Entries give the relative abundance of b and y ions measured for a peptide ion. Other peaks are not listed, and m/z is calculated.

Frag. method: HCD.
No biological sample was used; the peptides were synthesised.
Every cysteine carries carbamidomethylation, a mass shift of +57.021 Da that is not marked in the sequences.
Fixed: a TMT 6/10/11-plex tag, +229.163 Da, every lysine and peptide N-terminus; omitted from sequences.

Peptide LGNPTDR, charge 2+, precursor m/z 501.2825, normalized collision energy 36
175.119;100 = y1
290.146;3 = y2
343.254;12 = b1
400.276;10 = b2
488.246;14 = y4
514.319;65 = b3
602.289;3 = y5
659.311;23 = y6
712.419;9 = b5
827.446;45 = b6

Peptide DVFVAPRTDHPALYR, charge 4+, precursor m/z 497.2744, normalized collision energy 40
175.119;26 = y1
310.182;24 = y5++
338.182;11 = y2
345.197;23 = b1
444.266;22 = b2
451.266;33 = y3
507.800;4 = b7++
522.303;57 = y4
558.324;2 = b8++
591.334;22 = b3
613.325;3 = y10++
615.838;100 = b9++
619.356;23 = y5
648.844;3 = y11++
684.367;13 = b10++
690.402;9 = b4
698.378;2 = y12++
756.415;4 = y6
761.440;7 = b5

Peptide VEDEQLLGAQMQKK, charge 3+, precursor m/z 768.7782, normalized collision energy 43
329.239;52 = b1
367.270;3 = y2++
376.276;62 = y1
431.300;6 = y3++
458.281;34 = b2
496.820;4 = y4++
560.849;4 = y5++
573.308;100 = b3
596.368;4 = y6++
624.879;7 = y7++
681.421;5 = y8++
702.351;52 = b4
733.534;14 = y2
830.409;82 = b5
861.592;7 = y3
943.493;32 = b6
992.633;8 = y4
1056.578;11 = b7
1113.599;8 = b8
1120.691;3 = y5
1184.636;6 = b9
1191.728;3 = y6
1248.750;8 = y7
1312.695;3 = b10
1361.834;2 = y8

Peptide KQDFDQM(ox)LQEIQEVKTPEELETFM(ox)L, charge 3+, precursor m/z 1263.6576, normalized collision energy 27
279.137;69 = y2
415.760;40 = b3++
426.206;39 = y3
527.253;27 = y4
546.808;67 = b5++
656.296;15 = y5
740.897;14 = b8++
769.380;8 = y6
804.926;27 = b9++
830.514;11 = b3
869.448;47 = b10++
925.990;71 = b11++
990.019;33 = b12++
1054.540;49 = b13++
1092.609;20 = b5
1104.075;43 = b14++
1124.518;56 = y9
1225.566;19 = y10
1282.703;74 = b15++
1333.227;100 = b16++
1446.275;13 = b18++
1510.796;14 = b19++
1567.338;13 = b20++
1582.824;10 = y11
1631.860;10 = b21++
1682.384;9 = b22++

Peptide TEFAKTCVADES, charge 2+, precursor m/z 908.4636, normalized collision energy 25
331.218;6 = b1
460.260;12 = b2
568.839;6 = b6++
607.329;4 = b3
648.855;13 = b7++
678.366;5 = b4
680.256;1 = y6
698.389;29 = b8++
733.908;26 = b9++
781.303;1 = y7
791.421;100 = b10++
855.942;52 = b11++
1035.624;4 = b5
1136.672;1 = b6
1138.561;3 = y8
1209.598;3 = y9
1356.667;3 = y10
1485.709;1 = y11

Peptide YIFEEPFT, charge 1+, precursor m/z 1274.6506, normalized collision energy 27
364.187;3 = y3
393.234;9 = b1
506.318;16 = b2
653.386;13 = b3
782.429;30 = b4
882.424;1 = y7
911.471;100 = b5
1008.524;5 = b6
1155.592;11 = b7

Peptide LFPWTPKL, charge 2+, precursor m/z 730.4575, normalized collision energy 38
343.254;86 = b1
485.800;2 = y6++
489.360;3 = y2
490.323;70 = b2
559.334;2 = y7++
586.413;100 = y3
664.910;6 = b7++
687.460;28 = y4
773.455;9 = b4
873.540;6 = y5
874.502;17 = b5
970.592;43 = y6
1117.661;11 = y7

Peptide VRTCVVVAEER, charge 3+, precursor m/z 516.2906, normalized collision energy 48
175.119;100 = y1
243.174;8 = b2++
293.697;5 = b3++
304.162;35 = y2
329.239;22 = b1
373.713;22 = b4++
423.247;11 = b5++
433.204;5 = y3
472.781;12 = b6++
485.340;3 = b2
504.241;15 = y4
586.387;13 = b3
603.310;12 = y5
702.378;13 = y6
746.418;5 = b4
845.486;7 = b5
944.555;6 = b6
961.477;2 = y8
1062.525;2 = y9

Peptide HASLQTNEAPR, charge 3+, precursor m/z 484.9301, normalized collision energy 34
175.119;34 = y1
263.153;29 = b3++
272.172;24 = y2
319.695;24 = b4++
343.209;54 = y3
383.724;100 = b5++
434.248;18 = b6++
472.251;33 = y4
491.269;25 = b7++
555.791;36 = b8++
586.294;57 = y5
591.309;24 = b9++
638.382;6 = b4
639.836;5 = b10++
687.342;73 = y6
766.441;7 = b5
815.401;16 = y7
928.485;12 = y8

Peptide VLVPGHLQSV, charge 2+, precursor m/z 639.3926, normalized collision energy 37
118.086;4 = y1
205.118;3 = y2
329.239;15 = b1
333.177;4 = y3
416.766;100 = b6++
442.323;34 = b2
473.308;19 = b7++
537.337;16 = b8++
541.391;84 = b3
580.853;3 = b9++
583.320;2 = y5
638.444;2 = b4
695.465;87 = b5
737.394;8 = y7
832.524;16 = b6
945.608;4 = b7

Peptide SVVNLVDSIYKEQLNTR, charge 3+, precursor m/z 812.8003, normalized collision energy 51
175.119;29 = y1
276.167;8 = y2
317.202;100 = b1
390.210;6 = y3
416.271;85 = b2
503.294;6 = y4
515.339;53 = b3
629.382;86 = b4
631.352;12 = y5
742.466;17 = b5
760.395;5 = y6
841.534;4 = b6
956.561;8 = b7
1043.593;2 = b8
1117.653;1 = y7
1280.716;1 = y8

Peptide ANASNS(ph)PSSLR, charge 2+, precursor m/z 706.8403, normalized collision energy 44
175.119;100 = y1
288.203;15 = y2
301.207;38 = b1
375.235;13 = y3
415.250;51 = b2
486.287;39 = b3
559.320;86 = y5
573.319;45 = b4
687.362;44 = b5

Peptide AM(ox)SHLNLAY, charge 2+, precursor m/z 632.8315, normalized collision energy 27
182.081;1 = y1
253.118;1 = y2
336.670;9 = b4++
393.212;12 = b5++
450.234;100 = b6++
480.245;1 = y4
506.776;93 = b7++
535.275;1 = b3
542.295;66 = b8++
672.334;8 = b4
785.418;7 = b5
899.461;2 = b6